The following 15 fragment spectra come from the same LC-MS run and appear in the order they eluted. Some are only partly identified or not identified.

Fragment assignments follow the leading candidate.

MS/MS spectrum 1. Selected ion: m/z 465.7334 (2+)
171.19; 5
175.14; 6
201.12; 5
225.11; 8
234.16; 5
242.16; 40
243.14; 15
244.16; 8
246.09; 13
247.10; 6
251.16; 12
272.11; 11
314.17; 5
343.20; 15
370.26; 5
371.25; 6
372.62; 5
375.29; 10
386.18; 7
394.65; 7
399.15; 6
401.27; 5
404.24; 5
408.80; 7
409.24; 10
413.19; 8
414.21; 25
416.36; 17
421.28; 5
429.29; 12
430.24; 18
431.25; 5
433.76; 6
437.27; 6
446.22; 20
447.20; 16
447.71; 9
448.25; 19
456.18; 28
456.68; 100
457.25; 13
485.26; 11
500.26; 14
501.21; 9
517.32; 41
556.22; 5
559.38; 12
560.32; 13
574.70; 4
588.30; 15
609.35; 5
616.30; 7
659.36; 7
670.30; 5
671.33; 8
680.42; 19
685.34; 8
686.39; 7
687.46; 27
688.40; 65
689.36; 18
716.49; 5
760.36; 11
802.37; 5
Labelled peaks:
mz,ion
175.14,y1
246.09,y2
375.29,y3
446.22,y4
517.32,y5
588.30,y6
659.36,y7
430.24,y9++
272.11,b3
343.20,b4
414.21,b5
485.26,b6
556.22,b7
685.34,b8
500.26,y5-NH3
456.68,p-H2O++
Top candidate: AAEAAAAEAR, probability 99%
PTMs: none | Intensity explained: 38% | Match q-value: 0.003 | Neutral mass: 929.452 Da | Order not fixed by the main ion series: A2-E3

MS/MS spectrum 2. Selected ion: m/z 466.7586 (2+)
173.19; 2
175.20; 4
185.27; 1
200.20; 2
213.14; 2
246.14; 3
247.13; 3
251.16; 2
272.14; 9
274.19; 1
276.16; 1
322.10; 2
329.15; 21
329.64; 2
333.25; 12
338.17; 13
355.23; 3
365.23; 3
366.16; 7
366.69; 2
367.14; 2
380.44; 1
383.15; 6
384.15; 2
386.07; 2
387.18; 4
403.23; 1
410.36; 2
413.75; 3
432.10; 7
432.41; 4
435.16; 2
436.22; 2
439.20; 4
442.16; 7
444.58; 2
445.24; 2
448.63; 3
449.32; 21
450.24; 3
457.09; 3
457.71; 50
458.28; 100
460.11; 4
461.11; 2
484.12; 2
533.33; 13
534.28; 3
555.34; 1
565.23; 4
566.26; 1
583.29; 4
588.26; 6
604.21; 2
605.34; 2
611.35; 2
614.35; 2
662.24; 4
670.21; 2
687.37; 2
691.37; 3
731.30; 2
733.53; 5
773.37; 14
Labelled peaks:
mz,ion
175.20,y1
333.25,y3
733.53,y7
329.15,b3
272.14,b5++
687.37,b7
583.29,b6-NH3
457.71,p-H2O++
Top candidate: KAELTGSAR, probability 60%
Neutral mass: 931.503 Da

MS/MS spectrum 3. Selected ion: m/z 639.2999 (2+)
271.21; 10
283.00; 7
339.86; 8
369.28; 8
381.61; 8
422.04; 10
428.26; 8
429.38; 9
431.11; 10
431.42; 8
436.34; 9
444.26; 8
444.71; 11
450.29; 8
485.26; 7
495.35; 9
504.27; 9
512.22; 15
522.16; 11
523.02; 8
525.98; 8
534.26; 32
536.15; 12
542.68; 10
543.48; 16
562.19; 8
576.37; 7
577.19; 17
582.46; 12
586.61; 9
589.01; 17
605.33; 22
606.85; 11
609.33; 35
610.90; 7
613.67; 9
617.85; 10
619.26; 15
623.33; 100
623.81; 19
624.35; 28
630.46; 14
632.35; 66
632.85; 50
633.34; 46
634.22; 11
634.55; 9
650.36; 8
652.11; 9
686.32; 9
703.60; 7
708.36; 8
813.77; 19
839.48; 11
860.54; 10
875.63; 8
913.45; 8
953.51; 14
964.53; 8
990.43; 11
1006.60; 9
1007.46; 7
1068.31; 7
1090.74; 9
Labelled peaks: none
Top candidate: unknown
Neutral mass: 1276.585 Da

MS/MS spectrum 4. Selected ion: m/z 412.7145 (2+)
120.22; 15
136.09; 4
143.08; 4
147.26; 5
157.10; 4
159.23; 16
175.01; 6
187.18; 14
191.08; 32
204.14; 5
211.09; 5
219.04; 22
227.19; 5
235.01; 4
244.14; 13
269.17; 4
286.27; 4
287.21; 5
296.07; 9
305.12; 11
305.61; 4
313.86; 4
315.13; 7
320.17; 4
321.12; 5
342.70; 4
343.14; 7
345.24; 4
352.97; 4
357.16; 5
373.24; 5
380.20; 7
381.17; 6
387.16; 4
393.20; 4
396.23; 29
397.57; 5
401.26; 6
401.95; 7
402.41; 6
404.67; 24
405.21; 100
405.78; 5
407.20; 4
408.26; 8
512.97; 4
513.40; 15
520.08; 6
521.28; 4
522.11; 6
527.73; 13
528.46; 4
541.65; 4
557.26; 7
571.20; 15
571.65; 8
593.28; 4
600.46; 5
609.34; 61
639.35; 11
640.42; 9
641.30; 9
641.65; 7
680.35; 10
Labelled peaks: none
Top candidate: unknown
Neutral mass: 823.414 Da

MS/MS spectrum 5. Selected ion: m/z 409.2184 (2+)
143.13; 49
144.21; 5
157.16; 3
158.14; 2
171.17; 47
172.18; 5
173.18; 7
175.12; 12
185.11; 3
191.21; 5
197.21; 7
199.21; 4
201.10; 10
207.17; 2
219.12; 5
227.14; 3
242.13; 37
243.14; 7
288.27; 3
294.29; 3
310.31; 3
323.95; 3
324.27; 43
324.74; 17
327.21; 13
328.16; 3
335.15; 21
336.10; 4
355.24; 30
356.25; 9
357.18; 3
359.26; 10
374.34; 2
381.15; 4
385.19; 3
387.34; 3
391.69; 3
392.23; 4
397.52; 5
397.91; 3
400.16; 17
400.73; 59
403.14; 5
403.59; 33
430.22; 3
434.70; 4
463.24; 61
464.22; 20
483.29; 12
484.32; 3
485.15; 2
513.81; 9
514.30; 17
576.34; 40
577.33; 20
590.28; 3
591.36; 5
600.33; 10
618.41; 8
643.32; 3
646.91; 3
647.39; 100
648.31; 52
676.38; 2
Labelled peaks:
mz,ion
175.12,y1
335.15,y2
463.24,y3
576.34,y4
647.39,y5
324.27,y5++
171.17,b2
242.13,b3
355.24,b4
483.29,b5
643.32,b6
157.16,y1-H2O
143.13,a2
327.21,a4
400.16,p-H2O++
356.25,b4 M+1
464.22,y3 M+1
484.32,b5 M+1
648.31,y5 M+1
Top candidate: GIALQC[+57.0215]R, probability 90%
PTMs: carbamidomethylation on C6 | Intensity explained: 64% | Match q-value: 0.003 | Neutral mass: 816.422 Da | Order not fixed by the main ion series: G1-I2

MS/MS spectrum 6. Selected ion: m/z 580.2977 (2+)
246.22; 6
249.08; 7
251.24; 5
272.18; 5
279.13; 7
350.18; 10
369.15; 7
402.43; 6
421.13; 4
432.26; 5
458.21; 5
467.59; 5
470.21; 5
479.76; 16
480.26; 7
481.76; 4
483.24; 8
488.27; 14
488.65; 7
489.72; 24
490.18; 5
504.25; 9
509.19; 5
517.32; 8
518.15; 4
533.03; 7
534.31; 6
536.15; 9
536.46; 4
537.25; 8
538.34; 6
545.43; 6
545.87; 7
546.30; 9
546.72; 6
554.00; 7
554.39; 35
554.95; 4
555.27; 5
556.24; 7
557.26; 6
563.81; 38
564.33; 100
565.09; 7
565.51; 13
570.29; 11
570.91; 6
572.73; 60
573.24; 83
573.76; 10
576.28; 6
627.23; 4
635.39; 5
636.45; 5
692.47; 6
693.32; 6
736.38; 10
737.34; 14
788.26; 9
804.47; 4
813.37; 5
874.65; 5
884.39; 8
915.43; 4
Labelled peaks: none
Top candidate: unidentified
Neutral mass: 1158.581 Da

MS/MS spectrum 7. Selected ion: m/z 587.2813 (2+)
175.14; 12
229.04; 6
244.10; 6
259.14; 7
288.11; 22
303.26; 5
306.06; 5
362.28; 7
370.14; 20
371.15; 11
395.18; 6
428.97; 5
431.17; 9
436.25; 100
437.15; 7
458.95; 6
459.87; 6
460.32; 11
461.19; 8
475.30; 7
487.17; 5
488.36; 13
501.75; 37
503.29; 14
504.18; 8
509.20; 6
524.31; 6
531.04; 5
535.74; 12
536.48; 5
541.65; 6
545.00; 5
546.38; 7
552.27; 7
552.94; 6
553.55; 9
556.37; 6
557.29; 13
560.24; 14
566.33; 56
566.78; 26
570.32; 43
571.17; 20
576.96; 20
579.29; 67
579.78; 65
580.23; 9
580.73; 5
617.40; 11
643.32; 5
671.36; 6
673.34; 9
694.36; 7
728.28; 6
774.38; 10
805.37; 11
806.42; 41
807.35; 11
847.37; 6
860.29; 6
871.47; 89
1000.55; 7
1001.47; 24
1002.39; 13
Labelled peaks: none
Top candidate: no reliable match
Neutral mass: 1172.548 Da

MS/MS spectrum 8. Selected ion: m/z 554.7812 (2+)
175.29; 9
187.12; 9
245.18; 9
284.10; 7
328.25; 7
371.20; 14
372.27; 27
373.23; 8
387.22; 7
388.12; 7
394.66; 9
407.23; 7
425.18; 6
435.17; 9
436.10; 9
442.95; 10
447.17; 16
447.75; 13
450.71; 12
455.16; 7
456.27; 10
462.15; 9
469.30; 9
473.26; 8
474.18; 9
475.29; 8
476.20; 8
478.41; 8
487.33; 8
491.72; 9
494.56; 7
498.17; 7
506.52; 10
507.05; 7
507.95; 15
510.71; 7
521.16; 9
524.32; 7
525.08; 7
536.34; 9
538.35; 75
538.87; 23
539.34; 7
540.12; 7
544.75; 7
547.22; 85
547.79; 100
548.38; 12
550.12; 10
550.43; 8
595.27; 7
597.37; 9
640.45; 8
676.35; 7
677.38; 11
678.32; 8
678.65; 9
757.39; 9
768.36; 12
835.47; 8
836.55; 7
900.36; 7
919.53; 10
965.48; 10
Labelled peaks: none
Top candidate: no confident match
Neutral mass: 1107.548 Da

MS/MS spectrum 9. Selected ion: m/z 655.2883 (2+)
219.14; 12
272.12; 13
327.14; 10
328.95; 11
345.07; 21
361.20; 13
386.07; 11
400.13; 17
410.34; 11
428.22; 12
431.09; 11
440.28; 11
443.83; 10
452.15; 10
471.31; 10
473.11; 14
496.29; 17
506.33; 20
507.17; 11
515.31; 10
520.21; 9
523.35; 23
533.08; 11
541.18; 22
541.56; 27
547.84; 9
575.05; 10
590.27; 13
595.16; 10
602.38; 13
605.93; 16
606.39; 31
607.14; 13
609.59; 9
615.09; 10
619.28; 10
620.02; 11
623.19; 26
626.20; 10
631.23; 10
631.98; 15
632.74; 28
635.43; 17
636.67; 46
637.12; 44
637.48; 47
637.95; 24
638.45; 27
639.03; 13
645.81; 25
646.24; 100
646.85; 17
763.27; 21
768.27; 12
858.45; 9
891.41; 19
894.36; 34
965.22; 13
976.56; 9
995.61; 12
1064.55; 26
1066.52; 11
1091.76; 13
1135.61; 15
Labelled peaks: none
Top candidate: no reliable match
Neutral mass: 1308.562 Da

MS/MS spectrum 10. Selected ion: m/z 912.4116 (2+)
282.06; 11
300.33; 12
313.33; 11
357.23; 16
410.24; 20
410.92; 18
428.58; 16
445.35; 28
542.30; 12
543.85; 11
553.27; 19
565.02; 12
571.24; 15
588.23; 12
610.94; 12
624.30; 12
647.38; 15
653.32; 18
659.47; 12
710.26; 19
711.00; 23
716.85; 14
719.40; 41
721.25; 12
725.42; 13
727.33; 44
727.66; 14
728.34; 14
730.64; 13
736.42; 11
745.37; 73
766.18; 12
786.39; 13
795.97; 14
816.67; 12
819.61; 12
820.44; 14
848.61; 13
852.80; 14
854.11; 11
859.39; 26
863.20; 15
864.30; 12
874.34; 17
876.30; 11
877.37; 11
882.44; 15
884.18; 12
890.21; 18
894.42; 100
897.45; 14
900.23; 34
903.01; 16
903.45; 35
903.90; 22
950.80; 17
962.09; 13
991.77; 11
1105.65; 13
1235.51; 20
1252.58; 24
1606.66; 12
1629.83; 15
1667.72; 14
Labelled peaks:
mz,ion
445.35,y3
745.37,y6
1105.65,y10
553.27,y10++
1252.58,y11
300.33,b3
357.23,b4
719.40,b7
313.33,y2-H2O
542.30,y4-H2O
727.33,y6-H2O
903.45,p-H2O++
Top candidate: [+42.0106]-ASVGSQFSTGDQGDNRR, probability 85%
PTMs: acetylation on the N-terminus | Intensity explained: 28% | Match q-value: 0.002 | Protein match: 60S ribosomal export protein NMD3 (AB1Y20_017774, A0AB34JQ34) | Protein's organism: Prymnesium parvum | Neutral mass: 1822.809 Da | Order not fixed by the main ion series: A1-V3, S5-Q6, S8-D11, Q12-D14, N15-R17

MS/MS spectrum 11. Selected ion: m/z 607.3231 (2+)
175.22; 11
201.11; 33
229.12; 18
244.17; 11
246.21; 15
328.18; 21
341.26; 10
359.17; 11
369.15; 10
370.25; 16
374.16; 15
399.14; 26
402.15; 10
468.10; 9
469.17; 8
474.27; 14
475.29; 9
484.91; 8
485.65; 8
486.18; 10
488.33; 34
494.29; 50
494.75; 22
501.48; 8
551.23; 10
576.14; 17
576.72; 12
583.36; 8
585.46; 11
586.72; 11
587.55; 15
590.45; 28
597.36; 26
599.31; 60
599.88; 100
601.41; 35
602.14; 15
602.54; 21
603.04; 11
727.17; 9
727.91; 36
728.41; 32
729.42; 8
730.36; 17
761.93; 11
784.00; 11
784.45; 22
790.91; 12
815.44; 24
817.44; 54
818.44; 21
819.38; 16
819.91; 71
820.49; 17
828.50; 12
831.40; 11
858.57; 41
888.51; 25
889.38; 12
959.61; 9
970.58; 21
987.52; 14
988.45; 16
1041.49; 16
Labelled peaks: none
Top candidate: no reliable match
Neutral mass: 1212.632 Da

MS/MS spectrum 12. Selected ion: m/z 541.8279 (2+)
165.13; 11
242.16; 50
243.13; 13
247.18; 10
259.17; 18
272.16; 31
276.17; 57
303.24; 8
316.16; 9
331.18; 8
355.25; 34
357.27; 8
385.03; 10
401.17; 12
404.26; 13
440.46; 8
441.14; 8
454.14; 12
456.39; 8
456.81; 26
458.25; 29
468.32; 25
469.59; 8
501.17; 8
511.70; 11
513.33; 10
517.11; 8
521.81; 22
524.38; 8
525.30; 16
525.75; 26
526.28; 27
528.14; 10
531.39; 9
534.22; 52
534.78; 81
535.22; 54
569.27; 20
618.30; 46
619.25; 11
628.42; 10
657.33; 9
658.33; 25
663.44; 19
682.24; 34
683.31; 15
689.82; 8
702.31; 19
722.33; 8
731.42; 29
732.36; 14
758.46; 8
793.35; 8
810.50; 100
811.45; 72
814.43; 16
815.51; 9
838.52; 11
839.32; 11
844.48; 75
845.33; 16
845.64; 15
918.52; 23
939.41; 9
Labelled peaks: none
Top candidate: no reliable match
Neutral mass: 1081.641 Da

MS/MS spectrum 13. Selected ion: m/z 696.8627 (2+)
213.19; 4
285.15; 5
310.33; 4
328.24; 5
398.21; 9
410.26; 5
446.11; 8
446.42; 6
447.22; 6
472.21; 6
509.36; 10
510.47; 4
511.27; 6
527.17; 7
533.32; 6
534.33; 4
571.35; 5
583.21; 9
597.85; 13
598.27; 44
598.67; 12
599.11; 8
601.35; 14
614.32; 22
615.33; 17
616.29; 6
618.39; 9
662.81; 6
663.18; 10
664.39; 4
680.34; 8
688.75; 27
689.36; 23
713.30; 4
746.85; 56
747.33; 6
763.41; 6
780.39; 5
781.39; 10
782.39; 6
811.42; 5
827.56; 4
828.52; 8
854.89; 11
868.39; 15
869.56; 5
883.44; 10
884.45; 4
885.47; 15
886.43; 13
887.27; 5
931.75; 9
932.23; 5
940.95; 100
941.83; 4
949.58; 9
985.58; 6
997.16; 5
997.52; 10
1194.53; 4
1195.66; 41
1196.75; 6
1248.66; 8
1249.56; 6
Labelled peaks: none
Top candidate: unidentified
Neutral mass: 1391.711 Da

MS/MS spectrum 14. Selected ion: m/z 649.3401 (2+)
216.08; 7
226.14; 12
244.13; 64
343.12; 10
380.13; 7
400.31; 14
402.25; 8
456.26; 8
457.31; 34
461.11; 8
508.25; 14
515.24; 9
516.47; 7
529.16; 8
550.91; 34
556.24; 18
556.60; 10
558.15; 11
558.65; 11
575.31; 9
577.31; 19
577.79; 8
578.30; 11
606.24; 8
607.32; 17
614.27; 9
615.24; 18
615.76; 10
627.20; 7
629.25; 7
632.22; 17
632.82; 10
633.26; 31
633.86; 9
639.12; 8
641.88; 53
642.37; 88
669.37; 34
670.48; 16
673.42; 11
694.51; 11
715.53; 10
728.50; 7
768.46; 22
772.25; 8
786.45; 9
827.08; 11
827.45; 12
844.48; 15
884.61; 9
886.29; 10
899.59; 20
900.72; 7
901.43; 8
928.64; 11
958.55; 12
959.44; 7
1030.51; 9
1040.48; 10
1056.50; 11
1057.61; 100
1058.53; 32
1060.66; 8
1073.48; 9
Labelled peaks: none
Top candidate: no peptide assigned
Neutral mass: 1296.666 Da

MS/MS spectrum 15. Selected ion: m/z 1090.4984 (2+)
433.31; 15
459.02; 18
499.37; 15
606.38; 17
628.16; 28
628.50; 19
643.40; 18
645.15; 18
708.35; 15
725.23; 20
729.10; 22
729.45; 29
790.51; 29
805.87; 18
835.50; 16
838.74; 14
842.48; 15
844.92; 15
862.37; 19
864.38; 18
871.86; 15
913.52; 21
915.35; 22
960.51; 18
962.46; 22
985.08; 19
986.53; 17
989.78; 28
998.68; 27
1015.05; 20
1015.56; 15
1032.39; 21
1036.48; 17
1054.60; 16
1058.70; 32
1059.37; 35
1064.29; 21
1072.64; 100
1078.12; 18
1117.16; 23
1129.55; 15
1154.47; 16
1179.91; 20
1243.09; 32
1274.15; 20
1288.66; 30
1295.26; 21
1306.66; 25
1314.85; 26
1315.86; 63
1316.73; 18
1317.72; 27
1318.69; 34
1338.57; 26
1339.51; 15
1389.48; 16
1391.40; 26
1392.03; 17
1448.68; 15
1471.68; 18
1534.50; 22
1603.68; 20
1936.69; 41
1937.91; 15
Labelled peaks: none
Top candidate: none found
Neutral mass: 2178.982 Da

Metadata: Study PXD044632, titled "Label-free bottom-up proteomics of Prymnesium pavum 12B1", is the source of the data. The origin of the sample is Prymnesium parvum. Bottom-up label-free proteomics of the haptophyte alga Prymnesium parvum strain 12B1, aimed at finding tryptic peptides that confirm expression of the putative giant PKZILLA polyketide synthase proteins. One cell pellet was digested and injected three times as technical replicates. Recorded for this sample: strain: 12B1; material: lyophilized cell pellet; extract: tryptic peptides (urea/SDS lysate). Proteins were cut into peptides with trypsin. These are CID spectra acquired on Orbitrap Fusion. Fragment m/z values are accurate only to about 0.5.